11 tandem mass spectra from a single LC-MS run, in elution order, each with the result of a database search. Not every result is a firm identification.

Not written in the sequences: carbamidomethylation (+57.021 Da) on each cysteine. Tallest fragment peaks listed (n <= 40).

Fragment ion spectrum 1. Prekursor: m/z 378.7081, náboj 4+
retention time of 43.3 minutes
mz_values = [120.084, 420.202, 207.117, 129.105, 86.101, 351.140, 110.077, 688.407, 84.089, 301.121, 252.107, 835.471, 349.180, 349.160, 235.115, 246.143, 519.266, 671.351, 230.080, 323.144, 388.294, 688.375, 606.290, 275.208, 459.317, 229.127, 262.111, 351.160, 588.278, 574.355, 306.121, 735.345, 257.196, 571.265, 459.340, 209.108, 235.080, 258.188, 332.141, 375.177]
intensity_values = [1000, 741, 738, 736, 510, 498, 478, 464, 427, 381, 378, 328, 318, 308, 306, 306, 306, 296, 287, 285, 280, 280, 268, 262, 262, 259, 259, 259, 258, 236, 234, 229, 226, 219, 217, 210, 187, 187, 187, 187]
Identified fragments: 275.208 y2, 388.294 y3, 574.355 y5, 688.407 y6, 835.471 y7, 420.202 b4, 257.196 y2-H2O
Peptide candidates:
* APNHAVSFNDAIKK (90%)
Modified residues: none | Source protein: GlutamylGlutaminyl-tRNA synthetase (gltX2, O25360) | Taxon: Helicobacter pylori

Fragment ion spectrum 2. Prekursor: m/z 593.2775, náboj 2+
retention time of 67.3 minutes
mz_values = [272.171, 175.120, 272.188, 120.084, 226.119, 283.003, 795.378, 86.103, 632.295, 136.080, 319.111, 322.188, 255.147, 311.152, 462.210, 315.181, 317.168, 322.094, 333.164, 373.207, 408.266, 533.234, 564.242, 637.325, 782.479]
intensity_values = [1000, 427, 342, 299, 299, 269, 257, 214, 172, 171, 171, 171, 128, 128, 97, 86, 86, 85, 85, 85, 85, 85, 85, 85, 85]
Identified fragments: 175.120 y1, 272.171 y2, 632.295 y6, 795.378 y7, 255.147 y2-NH3, 226.119 b3-H2O, 120.084 F immonium
Peptide candidates:
* GSVFYGSTDPR (90%)
Modified residues: none

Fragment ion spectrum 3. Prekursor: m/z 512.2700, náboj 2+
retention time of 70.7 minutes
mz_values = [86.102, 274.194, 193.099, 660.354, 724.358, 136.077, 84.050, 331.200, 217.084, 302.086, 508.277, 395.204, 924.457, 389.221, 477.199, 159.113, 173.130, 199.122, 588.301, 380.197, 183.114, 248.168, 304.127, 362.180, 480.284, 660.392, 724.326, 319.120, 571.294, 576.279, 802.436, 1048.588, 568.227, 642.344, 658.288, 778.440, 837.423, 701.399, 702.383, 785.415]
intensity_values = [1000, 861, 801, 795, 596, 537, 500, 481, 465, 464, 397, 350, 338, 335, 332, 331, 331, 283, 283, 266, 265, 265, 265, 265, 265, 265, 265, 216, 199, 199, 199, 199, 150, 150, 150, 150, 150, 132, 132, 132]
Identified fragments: 508.277 y4, 724.358 y6, 837.423 y7, 924.457 y8, 331.200 y3-CH4SO, 660.354 y6-CH4SO, 159.113 a2
Peptide candidates:
* VSISEIM[+15.9949]TK (80%)
* GYTLQADVR via the M+1 peak (10%)

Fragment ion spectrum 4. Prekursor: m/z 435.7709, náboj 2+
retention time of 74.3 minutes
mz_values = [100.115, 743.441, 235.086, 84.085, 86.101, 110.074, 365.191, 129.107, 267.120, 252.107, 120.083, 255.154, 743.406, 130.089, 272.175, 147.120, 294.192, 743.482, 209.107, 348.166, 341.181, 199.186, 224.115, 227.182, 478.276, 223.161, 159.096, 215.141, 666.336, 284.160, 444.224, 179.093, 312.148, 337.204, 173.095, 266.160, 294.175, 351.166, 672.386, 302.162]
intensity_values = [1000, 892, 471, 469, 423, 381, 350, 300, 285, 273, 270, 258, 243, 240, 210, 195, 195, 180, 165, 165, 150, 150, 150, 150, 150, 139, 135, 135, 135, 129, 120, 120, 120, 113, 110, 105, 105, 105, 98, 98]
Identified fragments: 252.107 b2, 365.191 b3, 478.276 b4, 130.089 y1-NH3, 235.086 b2-NH3, 348.166 b3-NH3, 224.115 a2, 337.204 a3, 110.074 H immonium, 120.083 F immonium
Peptide candidates:
* NHILVFK (80%)
* something else (20%)

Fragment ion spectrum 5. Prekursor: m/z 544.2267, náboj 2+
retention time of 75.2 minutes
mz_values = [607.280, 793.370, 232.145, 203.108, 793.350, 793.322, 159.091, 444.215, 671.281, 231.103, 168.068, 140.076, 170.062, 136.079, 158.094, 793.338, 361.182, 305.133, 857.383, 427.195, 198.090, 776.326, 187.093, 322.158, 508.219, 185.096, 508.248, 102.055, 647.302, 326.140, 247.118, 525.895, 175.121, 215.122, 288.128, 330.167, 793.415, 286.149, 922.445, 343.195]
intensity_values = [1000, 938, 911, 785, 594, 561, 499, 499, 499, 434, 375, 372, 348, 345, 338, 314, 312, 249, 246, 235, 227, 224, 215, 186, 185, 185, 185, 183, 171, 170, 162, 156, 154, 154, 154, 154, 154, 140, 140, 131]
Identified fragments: 175.121 y1, 232.145 y2, 361.182 y3, 508.219 y4, 671.281 y5, 158.094 y1-NH3, 607.280 y5-CH4SO, 102.055 E immonium, 136.079 Y immonium, 159.091 W immonium
Peptide candidates:
* TEWYM[+15.9949]EGR (99%)
Modified residues: oxidation on M5 | Source protein: Small ribosomal subunit protein uS3 (rpsC, P56010) | Taxon: Helicobacter pylori

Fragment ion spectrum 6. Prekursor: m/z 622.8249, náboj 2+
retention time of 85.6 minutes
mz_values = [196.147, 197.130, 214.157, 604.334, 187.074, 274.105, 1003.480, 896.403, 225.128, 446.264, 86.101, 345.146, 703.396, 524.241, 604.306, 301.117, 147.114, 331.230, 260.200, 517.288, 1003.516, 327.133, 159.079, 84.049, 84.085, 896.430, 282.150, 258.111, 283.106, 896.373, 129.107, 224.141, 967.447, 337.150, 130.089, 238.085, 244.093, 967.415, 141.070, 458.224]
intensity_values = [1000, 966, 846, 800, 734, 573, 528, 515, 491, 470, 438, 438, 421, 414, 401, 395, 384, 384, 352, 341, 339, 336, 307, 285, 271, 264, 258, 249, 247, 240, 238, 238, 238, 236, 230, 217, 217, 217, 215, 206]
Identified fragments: 147.114 y1, 260.200 y2, 331.230 y3, 446.264 y4, 517.288 y5, 604.334 y6, 703.396 y7, 1003.516 y10, 130.089 y1-NH3, 224.141 b2-H2O, 225.128 b2-NH3, 282.150 b3-NH3, 524.241 b5-H2O, 896.403 b9-H2O, 967.447 b10-H2O, 214.157 a2, 159.079 int(SA), 187.074 int(GE), 244.093 int(EN), 258.111 int(ADA), 274.105 int(SAD), 283.106 int(GEN-H2O), 301.117 int(GEN)
Peptide candidates:
* QLGENVSADALK (99%)
Modified residues: none

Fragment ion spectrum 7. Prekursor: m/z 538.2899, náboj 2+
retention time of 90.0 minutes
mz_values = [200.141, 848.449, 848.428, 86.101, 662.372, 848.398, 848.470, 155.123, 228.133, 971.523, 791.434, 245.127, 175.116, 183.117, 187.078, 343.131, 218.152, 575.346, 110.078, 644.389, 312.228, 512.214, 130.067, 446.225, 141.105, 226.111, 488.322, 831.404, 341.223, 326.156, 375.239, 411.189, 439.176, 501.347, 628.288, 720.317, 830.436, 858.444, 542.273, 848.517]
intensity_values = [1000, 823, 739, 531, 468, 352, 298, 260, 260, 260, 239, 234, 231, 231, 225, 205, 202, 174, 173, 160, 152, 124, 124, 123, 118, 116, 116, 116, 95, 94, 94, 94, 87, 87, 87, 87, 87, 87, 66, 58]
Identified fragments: 175.116 y1, 375.239 y3, 488.322 y4, 575.346 y5, 662.372 y6, 791.434 y7, 848.449 y8, 228.133 b2, 245.127 y2-NH3, 830.436 y8-H2O, 831.404 y8-NH3, 200.141 a2
Peptide candidates:
* NIGESSILSR (99%)
Modified residues: none | Source protein: Peptide transporter CstA (cstA, P56190) | Taxon: Helicobacter pylori

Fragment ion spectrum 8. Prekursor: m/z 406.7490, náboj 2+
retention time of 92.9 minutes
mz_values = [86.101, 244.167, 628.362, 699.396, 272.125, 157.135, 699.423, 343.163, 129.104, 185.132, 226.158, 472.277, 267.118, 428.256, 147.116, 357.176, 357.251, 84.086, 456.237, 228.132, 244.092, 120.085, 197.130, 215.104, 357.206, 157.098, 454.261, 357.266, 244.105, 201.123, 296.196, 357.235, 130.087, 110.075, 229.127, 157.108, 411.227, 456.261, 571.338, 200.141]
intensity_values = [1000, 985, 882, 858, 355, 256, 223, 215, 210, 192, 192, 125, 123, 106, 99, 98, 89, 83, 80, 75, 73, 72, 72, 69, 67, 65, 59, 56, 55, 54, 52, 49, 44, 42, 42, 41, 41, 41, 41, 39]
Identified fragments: 244.167 y2, 357.251 y3, 472.277 y4, 571.338 y5, 628.362 y6, 699.396 y7, 185.132 b2, 456.237 b5, 130.087 y1-NH3, 454.261 y4-H2O, 228.132 y4-NH3^2, 157.135 a2, 157.098 int(GV), 215.104 int(VD), 272.125 int(GVD), 343.163 int(AGVD)
Peptide candidates:
* IAGVDLPK (99%)
Modified residues: none | Source protein: Small ribosomal subunit protein uS13 (rpsM, P56020) | Taxon: Helicobacter pylori

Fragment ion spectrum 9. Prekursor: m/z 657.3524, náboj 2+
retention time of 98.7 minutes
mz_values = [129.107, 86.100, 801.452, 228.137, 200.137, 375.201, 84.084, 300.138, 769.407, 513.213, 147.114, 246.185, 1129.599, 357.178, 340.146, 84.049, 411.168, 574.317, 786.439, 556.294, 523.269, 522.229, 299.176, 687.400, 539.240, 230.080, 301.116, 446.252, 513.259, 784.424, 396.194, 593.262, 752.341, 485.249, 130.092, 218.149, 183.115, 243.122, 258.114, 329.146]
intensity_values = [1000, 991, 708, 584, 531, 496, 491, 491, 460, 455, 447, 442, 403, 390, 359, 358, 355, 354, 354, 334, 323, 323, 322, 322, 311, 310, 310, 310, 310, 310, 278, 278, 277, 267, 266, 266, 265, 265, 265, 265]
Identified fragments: 147.114 y1, 218.149 y2, 574.317 y5, 687.400 y6, 801.452 y7, 1129.599 y10, 299.176 b3, 513.259 b5, 784.424 y7-NH3, 556.294 y10-H2O^2, 396.194 b4-H2O, 301.116 int(AND), 329.146 int(NDV), 357.178 int(QEV)
Peptide candidates:
* LANDVNLQEVAK (99%)
Modified residues: none | Source protein: ATP-dependent zinc metalloprotease FtsH (ftsH, P71408) | Taxon: Helicobacter pylori

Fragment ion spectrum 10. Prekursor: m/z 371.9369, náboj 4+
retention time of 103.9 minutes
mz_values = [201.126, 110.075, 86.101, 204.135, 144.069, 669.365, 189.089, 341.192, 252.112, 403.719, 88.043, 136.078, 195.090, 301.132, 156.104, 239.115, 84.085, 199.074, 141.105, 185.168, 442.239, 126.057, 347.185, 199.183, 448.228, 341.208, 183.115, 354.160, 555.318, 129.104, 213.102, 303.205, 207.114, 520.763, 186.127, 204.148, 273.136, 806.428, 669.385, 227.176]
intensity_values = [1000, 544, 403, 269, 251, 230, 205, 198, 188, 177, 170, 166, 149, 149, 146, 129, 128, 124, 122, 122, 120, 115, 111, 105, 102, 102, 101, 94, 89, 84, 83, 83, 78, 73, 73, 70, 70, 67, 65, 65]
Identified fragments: 204.135 y2, 341.192 y3, 442.239 y4, 555.318 y5, 669.365 y6, 806.428 y7, 403.719 y7^2, 520.763 y9^2, 201.126 a2, 136.078 Y immonium
Peptide candidates:
* DIDTAYHNLTHGK (99%)
Modified residues: none

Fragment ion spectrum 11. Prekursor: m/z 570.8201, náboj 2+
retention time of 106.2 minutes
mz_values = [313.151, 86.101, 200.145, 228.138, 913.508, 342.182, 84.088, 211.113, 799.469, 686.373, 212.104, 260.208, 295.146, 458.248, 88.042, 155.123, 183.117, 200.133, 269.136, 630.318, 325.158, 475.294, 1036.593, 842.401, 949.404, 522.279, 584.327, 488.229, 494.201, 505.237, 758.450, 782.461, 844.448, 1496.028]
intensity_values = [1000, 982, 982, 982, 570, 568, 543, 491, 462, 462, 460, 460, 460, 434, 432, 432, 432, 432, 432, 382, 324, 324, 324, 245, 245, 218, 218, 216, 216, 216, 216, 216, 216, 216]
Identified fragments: 475.294 y4, 686.373 y6, 799.469 y7, 913.508 y8, 228.138 b2, 342.182 b3, 782.461 y7-NH3, 211.113 b2-NH3, 325.158 b3-NH3, 200.145 a2, 313.151 int(PNT)
Peptide candidates:
* NLNINPNTLK (90%)
Modified residues: none | Source protein: tRNA pseudouridine synthase D (truD, A0AAE7TR42) | Taxon: Helicobacter pylori

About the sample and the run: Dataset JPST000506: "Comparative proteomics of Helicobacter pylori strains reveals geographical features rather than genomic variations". The sample: organism: Helicobacter pylori. The proteins had been digested by trypsin.